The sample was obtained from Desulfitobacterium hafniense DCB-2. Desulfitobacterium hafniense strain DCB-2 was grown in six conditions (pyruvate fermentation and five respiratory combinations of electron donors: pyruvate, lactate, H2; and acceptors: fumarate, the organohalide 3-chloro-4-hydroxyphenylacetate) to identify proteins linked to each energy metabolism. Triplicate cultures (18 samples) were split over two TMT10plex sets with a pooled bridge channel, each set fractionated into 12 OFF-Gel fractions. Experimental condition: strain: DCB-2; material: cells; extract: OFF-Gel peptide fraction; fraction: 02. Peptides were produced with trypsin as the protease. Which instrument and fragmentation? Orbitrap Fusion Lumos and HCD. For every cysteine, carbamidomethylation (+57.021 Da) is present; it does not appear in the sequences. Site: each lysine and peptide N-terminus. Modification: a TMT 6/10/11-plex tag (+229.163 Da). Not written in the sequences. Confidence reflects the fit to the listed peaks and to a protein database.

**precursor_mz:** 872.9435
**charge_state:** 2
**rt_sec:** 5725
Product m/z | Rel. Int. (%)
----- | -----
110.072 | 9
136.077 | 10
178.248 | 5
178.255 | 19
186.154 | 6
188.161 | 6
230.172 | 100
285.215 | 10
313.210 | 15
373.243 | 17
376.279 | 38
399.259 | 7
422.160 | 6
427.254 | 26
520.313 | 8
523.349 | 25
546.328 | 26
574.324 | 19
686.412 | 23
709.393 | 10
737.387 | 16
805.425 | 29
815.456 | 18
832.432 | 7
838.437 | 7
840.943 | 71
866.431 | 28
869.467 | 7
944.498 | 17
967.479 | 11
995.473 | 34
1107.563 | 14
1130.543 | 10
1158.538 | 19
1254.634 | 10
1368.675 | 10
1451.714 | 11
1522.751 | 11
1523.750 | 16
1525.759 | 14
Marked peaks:
- y1, 376.279
- y2, 523.349
- y3, 686.412
- y4, 815.456
- y5, 944.498
- y6, 1107.563
- y7, 1254.634
- y8, 1368.675
- b2-64, 427.254
- b3-64, 574.324
- b4-64, 737.387
- b5-64, 866.431
- b6-64, 995.473
- b7-64, 1158.538
- precursor-64^2, 840.943
- internal-YEE, 422.160
- immonium Y, 136.077
- cleaved tag, 230.172
Assignment: M[+15.9949]NFYEEYFK - very high, 99%
PTMs: oxidation on M1 | Elemental formula: C77[13C]8H119N13[15N]2O22S | Share of listed intensity explained: 65% | Backbone bonds with an ion: 8 of 8 | Source protein: Peptidoglycan-binding LysM (Dhaf_2242, B8FSR2) | Residues: 244-252 | Stretches of unproven order: none